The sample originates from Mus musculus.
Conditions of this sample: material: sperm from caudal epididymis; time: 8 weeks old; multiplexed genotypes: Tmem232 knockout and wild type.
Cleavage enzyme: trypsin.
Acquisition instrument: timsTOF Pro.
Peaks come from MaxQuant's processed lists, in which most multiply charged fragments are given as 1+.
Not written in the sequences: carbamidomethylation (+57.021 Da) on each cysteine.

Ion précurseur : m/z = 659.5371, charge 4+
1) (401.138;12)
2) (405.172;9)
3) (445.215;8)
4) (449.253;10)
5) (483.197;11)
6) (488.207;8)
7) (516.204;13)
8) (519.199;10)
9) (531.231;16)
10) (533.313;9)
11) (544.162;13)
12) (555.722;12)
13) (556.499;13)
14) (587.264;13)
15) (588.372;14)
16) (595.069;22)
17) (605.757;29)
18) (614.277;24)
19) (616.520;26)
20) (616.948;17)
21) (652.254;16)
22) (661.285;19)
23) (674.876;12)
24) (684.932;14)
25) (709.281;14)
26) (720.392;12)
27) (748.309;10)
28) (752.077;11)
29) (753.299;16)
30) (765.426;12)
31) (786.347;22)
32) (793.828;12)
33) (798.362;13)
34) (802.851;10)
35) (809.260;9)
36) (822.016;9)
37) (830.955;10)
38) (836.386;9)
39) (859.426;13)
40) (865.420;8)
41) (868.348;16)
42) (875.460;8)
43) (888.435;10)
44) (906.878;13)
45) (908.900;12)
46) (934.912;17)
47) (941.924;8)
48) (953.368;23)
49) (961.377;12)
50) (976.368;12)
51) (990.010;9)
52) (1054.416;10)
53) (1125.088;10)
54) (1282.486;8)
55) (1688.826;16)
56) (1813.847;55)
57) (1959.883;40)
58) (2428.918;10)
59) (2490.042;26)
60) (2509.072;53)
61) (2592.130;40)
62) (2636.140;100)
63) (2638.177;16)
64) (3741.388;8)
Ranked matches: {"HGYYMTPCILTNCRDDMTCVK": 0.60, "something else": 0.40}
Assigned peaks:
mz,ion
652.254,b5
748.309,y12-NH3²⁺
753.299,b6
868.348,y7
941.924,y15²⁺